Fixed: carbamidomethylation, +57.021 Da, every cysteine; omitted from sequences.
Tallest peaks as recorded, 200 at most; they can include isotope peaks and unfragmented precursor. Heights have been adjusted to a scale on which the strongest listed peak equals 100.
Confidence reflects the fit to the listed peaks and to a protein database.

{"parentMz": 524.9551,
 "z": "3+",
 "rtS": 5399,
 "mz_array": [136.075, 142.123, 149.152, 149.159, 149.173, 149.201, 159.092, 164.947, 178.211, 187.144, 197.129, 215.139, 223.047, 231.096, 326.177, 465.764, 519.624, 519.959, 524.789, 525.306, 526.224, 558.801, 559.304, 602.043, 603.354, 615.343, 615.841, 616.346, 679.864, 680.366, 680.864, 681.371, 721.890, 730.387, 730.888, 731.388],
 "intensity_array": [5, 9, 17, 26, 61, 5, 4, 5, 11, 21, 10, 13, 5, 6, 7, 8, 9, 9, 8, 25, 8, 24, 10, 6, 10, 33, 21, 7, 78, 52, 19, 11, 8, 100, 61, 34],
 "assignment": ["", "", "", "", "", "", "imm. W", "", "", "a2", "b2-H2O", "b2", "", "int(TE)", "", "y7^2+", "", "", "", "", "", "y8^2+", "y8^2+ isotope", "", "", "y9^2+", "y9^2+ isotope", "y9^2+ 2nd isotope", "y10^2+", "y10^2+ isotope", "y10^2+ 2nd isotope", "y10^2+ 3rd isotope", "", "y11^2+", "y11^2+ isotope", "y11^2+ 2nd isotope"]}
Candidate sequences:
  ITEIWQELTQRR | fairly confident, 90%
Calculated mass: 1571.8420 Da
Precursor mass error: +0.9 ppm
Bonds covered: 5 of 11
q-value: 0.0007
Organism: Macaca mulatta

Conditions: The sample was prepared from Macaca mulatta. The proteins underwent trypsin digestion. Recorded with HCD fragmentation (instrument: Orbitrap Fusion Lumos).